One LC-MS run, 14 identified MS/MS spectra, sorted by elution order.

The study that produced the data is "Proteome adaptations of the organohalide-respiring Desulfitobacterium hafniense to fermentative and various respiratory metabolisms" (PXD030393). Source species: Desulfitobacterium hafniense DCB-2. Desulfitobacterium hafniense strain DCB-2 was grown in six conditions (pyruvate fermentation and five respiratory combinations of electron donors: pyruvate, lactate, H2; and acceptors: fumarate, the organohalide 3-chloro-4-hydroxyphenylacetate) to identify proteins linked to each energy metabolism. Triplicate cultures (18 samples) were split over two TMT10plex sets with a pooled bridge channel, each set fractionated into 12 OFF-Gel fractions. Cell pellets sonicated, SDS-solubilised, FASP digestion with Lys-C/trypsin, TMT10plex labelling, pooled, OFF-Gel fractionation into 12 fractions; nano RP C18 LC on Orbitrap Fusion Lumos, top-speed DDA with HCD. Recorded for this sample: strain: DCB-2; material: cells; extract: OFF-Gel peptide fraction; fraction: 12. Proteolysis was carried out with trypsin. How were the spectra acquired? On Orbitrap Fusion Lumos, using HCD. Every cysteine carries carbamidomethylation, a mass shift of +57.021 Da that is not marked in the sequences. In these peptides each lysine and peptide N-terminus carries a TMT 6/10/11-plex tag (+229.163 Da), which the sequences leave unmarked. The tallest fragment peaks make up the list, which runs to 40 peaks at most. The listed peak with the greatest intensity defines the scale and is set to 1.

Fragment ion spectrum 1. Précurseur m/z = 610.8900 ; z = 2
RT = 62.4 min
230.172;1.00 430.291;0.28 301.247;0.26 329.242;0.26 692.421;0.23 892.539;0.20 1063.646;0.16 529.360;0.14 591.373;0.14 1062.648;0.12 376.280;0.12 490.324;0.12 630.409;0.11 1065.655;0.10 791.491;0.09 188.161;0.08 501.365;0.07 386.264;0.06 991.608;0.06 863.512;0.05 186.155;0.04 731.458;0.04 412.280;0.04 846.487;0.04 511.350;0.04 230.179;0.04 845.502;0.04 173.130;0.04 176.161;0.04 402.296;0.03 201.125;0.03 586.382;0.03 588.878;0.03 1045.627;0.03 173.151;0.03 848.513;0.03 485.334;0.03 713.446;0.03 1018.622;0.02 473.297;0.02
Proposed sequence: VTVTTNK
Conf.: 0.99
Ions assigned: internal TV-CO (173.130), internal TV (201.125), tag ion (230.172), a1 (301.247), b1 (329.242), y1 (376.280), a2 (402.296), b2-H2O (412.280), b2 (430.291), y2-NH3 (473.297), y2 (490.324), a3 (501.365), b3-H2O (511.350), b3 (529.360), y3 (591.373), b4 (630.409), y4 (692.421), b5-H2O (713.446), b5 (731.458), y5 (791.491), b6 (845.502), y6 (892.539)

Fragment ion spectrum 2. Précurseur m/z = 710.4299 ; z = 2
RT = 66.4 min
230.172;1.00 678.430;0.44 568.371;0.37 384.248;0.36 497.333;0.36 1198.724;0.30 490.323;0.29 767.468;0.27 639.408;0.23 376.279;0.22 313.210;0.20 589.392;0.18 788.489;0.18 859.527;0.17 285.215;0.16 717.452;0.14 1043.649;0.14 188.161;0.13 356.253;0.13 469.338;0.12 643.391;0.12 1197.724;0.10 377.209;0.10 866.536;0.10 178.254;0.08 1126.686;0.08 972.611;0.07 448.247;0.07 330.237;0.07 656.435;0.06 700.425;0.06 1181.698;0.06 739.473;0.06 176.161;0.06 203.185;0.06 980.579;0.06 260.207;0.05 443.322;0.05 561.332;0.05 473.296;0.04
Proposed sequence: M[+15.9949]ALAAQVNK
Conf.: 0.99
Ions assigned: tag ion (230.172), y1 (376.279), b1 (377.209), b2-CH4SO (384.248), b2 (448.247), y2-NH3 (473.296), y2 (490.323), b3-CH4SO (497.333), b3 (561.332), b4-CH4SO (568.371), y3 (589.392), b5-CH4SO (639.408), parent-CH4SO++ (678.430), y4-NH3 (700.425), y4 (717.452), b6-CH4SO (767.468), y5 (788.489), y6 (859.527), b7-CH4SO (866.536), y7 (972.611), b8-CH4SO (980.579), y8 (1043.649)

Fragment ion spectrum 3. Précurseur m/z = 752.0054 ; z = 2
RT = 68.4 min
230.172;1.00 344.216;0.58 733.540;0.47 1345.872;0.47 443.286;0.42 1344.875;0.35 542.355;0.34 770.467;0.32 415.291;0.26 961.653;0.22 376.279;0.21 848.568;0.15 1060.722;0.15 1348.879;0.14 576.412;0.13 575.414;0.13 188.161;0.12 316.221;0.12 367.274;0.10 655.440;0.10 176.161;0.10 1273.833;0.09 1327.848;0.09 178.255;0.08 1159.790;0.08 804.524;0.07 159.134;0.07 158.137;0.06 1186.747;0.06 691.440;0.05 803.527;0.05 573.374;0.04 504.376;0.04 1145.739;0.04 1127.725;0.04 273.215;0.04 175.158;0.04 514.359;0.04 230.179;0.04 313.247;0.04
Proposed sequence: NVVLDKK
Conf.: 0.99
Ions assigned: tag ion (230.172), a1 (316.221), b1 (344.216), y1 (376.279), a2 (415.291), b2 (443.286), a3 (514.359), b3 (542.355), b4 (655.440), y2 (733.540), b5 (770.467), y3 (848.568), y4 (961.653), y5 (1060.722), b6 (1127.725), y6 (1159.790)

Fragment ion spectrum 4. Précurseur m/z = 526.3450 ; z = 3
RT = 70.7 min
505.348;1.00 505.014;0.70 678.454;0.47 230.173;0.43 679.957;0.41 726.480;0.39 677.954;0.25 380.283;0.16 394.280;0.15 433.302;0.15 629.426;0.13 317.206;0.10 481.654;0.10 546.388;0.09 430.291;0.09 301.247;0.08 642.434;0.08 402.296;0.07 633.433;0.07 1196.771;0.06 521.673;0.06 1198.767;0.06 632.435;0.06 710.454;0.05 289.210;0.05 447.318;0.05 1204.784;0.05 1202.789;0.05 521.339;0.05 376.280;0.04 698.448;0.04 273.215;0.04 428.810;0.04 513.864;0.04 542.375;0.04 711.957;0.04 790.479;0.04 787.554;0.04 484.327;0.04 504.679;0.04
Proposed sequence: SLKPM[+15.9949]LGK
Conf.: 0.90
Ions assigned: tag ion (230.173), a1 (289.210), b1 (317.206), y1 (376.280), b3++ (394.280), a2 (402.296), b2 (430.291), y2 (433.302), parent-CH4SO+++ (505.014), parent-CH4SO+++ iso1 (505.348), y3 (546.388), y4-CH4SO (629.426), y5-CH4SO (726.480), b3 (787.554), y5 (790.479)

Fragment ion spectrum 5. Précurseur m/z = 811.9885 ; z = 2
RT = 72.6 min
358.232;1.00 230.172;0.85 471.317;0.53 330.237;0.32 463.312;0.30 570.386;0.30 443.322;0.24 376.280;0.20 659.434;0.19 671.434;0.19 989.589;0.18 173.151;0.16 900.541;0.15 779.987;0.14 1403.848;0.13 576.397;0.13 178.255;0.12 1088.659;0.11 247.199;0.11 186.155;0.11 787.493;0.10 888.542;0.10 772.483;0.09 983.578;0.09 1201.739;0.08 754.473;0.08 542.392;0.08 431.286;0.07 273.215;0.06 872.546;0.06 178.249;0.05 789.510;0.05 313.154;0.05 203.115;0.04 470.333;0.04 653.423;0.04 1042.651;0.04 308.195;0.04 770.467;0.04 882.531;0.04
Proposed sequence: QIVTTQM[+15.9949]ISK
Conf.: 0.99
Ions assigned: tag ion (230.172), a1 (330.237), b1 (358.232), y1 (376.280), a2 (443.322), y2 (463.312), b2 (471.317), a3 (542.392), b3 (570.386), y3 (576.397), b4-H2O (653.423), y4-CH4SO (659.434), b4 (671.434), b5-H2O (754.473), b5 (772.483), parent-CH4SO++ (779.987), y5-CH4SO (787.493), a6 (872.546), b6-H2O (882.531), y6-CH4SO (888.542), b6 (900.541), b7-CH4SO (983.578), y7-CH4SO (989.589), y8-CH4SO (1088.659), y9-CH4SO (1201.739)

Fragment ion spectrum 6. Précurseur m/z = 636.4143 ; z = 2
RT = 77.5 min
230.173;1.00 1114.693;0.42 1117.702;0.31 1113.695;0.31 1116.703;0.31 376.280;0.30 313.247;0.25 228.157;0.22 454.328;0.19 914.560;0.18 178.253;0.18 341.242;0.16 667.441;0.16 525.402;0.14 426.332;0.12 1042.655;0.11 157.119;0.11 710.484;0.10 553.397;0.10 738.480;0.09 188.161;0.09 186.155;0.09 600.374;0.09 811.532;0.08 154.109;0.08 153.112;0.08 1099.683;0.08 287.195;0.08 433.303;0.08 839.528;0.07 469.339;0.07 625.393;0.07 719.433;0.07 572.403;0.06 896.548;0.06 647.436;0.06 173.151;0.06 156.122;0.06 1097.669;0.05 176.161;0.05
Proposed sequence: GPLQSALK
Conf.: 0.90
Ions assigned: tag ion (230.173), b1 (287.195), y1 (376.280), a3 (469.339), b4 (625.393), y4 (647.436), b7 (896.548)

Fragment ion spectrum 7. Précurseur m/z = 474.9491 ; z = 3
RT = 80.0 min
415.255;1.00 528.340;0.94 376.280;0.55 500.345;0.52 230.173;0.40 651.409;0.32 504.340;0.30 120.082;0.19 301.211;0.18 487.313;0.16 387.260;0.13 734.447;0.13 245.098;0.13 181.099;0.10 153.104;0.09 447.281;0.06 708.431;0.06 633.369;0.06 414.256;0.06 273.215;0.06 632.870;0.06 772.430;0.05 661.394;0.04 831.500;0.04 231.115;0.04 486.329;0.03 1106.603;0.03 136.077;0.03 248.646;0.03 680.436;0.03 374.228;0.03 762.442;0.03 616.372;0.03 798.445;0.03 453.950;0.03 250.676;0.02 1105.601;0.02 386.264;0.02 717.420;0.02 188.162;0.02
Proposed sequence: ANIPM[+15.9949]FQK
Conf.: 0.99
Ions assigned: imm. F (120.082), tag ion (230.173), internal PM[+15.9949] (245.098), a1 (273.215), b1 (301.211), y1 (376.280), a2 (387.260), b2 (415.255), y2-H2O (486.329), y2-NH3 (487.313), a3 (500.345), y2 (504.340), b3 (528.340), y3 (651.409), b5-CH4SO (708.431), y4-CH4SO (734.447), b5 (772.430), y4 (798.445), y5-CH4SO (831.500), y7-NH3 (1105.601), y7-NH3 iso1 (1106.603)

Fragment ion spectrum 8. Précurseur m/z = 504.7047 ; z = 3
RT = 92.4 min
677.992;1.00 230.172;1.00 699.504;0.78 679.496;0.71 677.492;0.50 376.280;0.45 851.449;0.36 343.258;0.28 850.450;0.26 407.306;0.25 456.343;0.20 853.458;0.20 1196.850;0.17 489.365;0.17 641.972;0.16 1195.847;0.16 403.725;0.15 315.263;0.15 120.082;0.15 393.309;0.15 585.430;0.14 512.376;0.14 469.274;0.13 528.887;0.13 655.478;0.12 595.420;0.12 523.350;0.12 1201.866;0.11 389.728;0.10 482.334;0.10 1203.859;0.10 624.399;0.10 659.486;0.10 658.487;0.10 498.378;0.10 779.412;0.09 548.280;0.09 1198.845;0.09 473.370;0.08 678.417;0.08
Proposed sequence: LLKPLIK
Conf.: 0.99
Ions assigned: tag ion (230.172), a1 (315.263), b1 (343.258), y1 (376.280), b3++ (407.306), b2 (456.343), y2 (489.365), b5++ (512.376), y5++ (528.887), y6++ (585.430), y4 (699.504)

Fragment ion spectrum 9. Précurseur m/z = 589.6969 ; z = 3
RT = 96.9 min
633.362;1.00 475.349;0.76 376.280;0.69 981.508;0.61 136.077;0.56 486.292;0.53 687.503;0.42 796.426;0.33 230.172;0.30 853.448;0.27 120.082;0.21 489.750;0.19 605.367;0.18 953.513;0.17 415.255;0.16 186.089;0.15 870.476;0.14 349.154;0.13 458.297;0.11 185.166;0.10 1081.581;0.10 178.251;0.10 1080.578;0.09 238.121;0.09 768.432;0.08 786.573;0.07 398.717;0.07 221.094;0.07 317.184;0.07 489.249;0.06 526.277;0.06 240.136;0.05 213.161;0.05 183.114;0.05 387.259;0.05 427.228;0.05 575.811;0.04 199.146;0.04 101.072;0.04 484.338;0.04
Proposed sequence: GQAFYGQVVLVK
Conf.: 0.99
Ions assigned: imm. Q (101.072), imm. F (120.082), imm. Y (136.077), internal VL-CO (185.166), internal GQ (186.089), internal VV (199.146), internal VL (213.161), internal YG (221.094), tag ion (230.172), internal YGQ (349.154), y1 (376.280), a2 (387.259), b2 (415.255), a3 (458.297), y2 (475.349), b3 (486.292), a4 (605.367), b4 (633.362), y4 (687.503), a5 (768.432), y5 (786.573), b5 (796.426), b6 (853.448), a7 (953.513), b7 (981.508), b8 (1080.578), b8 iso1 (1081.581)

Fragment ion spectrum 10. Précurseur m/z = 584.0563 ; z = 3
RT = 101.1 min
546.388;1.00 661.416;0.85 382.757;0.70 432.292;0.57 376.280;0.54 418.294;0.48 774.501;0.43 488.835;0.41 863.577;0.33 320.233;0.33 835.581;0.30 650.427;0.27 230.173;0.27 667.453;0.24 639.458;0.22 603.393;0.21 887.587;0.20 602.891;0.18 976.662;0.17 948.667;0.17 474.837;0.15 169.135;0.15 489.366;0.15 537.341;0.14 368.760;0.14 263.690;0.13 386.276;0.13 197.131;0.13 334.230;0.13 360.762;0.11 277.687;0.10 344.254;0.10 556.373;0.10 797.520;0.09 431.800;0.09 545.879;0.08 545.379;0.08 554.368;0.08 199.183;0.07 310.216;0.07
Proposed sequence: RPAIPVLLDGLK
Conf.: 0.99
Ions assigned: internal PV-CO (169.135), internal PV (197.131), tag ion (230.173), b3++ (277.687), internal IPV (310.216), b4++ (334.230), y1 (376.280), b5++ (382.757), b1 (386.276), b6++ (432.292), b7++ (488.835), y2 (489.366), b3-NH3 (537.341), b8++ (545.379), b8++ iso1 (545.879), y3 (546.388), b3 (554.368), b9++ (602.891), b9++ iso1 (603.393), a4 (639.458), b4-NH3 (650.427), y4 (661.416), b4 (667.453), y5 (774.501), a6 (835.581), b6 (863.577), y6 (887.587), a7 (948.667), b7 (976.662)

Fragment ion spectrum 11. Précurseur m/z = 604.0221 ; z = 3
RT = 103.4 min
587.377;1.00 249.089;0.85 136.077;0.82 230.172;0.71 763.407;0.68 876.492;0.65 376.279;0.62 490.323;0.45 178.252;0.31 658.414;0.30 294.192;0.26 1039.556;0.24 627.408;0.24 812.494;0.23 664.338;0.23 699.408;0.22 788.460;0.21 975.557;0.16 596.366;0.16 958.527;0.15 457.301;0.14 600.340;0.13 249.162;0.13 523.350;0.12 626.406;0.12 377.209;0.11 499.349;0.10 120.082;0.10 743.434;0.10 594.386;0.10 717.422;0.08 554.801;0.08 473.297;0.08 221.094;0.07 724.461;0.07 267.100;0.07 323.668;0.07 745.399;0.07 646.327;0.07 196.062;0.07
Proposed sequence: M[+15.9949]WTVIYIAPNK
Conf.: 0.99
Ions assigned: imm. Y (136.077), tag ion (230.172), y3++ (294.192), y1 (376.279), b1 (377.209), y2-NH3 (473.297), y2 (490.323), y3 (587.377), b3-CH4SO (600.340), b3-H2O (646.327), y4 (658.414), b3 (664.338), b4-CH4SO (699.408), y10++ (717.422), b4-H2O (745.399), b4 (763.407), b5-CH4SO (812.494), b5 (876.492), b6-CH4SO (975.557), b6 (1039.556)

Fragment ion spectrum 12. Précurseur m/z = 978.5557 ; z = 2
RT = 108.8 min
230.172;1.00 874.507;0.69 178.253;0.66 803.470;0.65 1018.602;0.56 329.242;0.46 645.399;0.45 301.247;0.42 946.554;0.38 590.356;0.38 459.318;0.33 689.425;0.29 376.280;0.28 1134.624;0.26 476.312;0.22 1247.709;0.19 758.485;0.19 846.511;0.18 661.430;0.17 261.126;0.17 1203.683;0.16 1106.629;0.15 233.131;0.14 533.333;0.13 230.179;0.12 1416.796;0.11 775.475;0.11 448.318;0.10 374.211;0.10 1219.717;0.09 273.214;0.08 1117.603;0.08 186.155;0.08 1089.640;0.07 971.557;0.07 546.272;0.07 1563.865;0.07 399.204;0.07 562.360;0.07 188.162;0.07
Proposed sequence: VFGGVNAPYIWM[+15.9949]K
Conf.: 0.98
Ions assigned: tag ion (230.172), internal PY-CO (233.131), internal PY (261.126), a1 (301.247), b1 (329.242), internal PYI (374.211), y1 (376.280), a2 (448.318), y2-CH4SO (459.318), b2 (476.312), b3 (533.333), a4 (562.360), b4 (590.356), y3-CH4SO (645.399), a5 (661.430), b5 (689.425), y4-CH4SO (758.485), a6 (775.475), b6 (803.470), a7 (846.511), b7 (874.507), parent-CH4SO++ (946.554), b8 (971.557), y6-CH4SO (1018.602), y7-CH4SO (1089.640), a9 (1106.629), b9-NH3 (1117.603), b9 (1134.624), y8-CH4SO (1203.683), a10 (1219.717), b10 (1247.709), y11-CH4SO (1416.796), y12-CH4SO (1563.865)

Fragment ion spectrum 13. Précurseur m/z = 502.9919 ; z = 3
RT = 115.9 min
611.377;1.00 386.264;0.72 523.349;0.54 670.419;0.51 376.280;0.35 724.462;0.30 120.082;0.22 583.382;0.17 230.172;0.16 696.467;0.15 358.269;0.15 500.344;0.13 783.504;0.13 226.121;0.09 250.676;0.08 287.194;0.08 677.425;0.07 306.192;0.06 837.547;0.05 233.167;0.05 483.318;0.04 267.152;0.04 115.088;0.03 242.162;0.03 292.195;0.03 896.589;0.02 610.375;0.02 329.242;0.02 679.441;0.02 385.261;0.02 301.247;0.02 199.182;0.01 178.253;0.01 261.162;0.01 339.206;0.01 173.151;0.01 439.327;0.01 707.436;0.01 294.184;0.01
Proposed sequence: GVPQILFFK
Conf.: 0.99
Ions assigned: imm. F (120.082), internal PQ (226.121), tag ion (230.172), internal LF-CO (233.167), internal LF (261.162), b1 (287.194), internal PQI (339.206), a2 (358.269), y1 (376.280), b2 (386.264), b3 (483.318), y2 (523.349), a4 (583.382), b4 (611.377), y3 (670.419), a5 (696.467), b5-NH3 (707.436), b5 (724.462), y4 (783.504), b6 (837.547), y5 (896.589)

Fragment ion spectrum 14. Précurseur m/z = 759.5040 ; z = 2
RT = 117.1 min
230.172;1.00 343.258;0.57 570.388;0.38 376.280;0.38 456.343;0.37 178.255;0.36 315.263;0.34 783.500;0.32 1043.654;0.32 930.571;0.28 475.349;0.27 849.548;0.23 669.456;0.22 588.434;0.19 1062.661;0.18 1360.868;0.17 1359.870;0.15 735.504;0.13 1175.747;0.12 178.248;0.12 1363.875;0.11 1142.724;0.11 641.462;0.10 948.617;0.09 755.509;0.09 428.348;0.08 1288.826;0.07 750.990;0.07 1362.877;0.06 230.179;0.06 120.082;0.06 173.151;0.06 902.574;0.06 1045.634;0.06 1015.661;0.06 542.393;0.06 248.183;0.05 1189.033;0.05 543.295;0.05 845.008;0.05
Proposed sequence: LLNVNFLVK
Conf.: 0.99
Ions assigned: imm. F (120.082), tag ion (230.172), a1 (315.263), b1 (343.258), y1 (376.280), a2 (428.348), b2 (456.343), y2 (475.349), a3 (542.393), b3 (570.388), y3 (588.434), a4 (641.462), b4 (669.456), y4 (735.504), parent-NH3++ (750.990), a5 (755.509), b5 (783.500), y5 (849.548), a6 (902.574), b6 (930.571), y6 (948.617), a7 (1015.661), b7 (1043.654), y7-NH3 (1045.634), y7 (1062.661), b8 (1142.724), y8 (1175.747)